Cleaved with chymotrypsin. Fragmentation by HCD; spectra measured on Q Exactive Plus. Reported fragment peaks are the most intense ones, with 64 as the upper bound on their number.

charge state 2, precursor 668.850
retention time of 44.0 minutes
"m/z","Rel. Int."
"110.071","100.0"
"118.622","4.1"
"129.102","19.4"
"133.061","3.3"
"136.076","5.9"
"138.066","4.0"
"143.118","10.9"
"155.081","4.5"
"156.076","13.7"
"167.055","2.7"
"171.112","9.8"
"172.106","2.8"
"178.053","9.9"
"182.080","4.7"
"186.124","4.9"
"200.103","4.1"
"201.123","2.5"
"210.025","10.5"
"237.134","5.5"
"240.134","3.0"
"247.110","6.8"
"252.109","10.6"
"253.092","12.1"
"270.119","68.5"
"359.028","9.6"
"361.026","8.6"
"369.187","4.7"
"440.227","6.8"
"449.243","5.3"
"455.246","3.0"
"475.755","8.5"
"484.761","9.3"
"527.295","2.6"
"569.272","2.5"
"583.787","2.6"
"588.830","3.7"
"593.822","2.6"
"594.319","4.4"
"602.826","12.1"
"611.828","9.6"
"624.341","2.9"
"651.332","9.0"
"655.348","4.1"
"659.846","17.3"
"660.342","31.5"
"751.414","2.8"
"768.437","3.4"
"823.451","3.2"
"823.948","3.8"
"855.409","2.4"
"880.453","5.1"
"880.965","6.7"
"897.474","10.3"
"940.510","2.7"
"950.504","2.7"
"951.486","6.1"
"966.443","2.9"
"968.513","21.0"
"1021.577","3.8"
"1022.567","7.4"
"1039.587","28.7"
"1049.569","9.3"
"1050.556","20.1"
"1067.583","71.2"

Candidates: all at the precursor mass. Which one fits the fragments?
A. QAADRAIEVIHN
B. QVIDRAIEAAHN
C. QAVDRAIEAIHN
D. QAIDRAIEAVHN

Answer: D, QAIDRAIEAVHN. b and y ions that find a matching peak: 5 for A, 4 for B, 5 for C and 15 for D.

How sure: 99%
Interpreted peaks: 133.061 (y1); 270.119 (y2); 369.187 (y3); 440.227 (y4); 569.272 (y5); 455.246 (y8^2); 200.103 (b2); 655.348 (b6); 768.437 (b7); 897.474 (b8); 449.243 (b8^2); 968.513 (b9); 484.761 (b9^2); 1067.583 (b10); 602.826 (b11^2); 252.109 (y2-H2O); 253.092 (y2-NH3); 751.414 (b7-NH3); 880.453 (b8-NH3); 950.504 (b9-H2O); 951.486 (b9-NH3); 475.755 (b9-H2O^2); 1049.569 (b10-H2O); 1050.556 (b10-NH3); 593.822 (b11-H2O^2); 172.106 (a2); 1039.587 (a10); 659.846 (p-H2O^2); 660.342 (p-NH3^2); 143.118 (internal AV-CO); 171.112 (internal AV); 237.134 (internal VH); 110.071 (immonium H)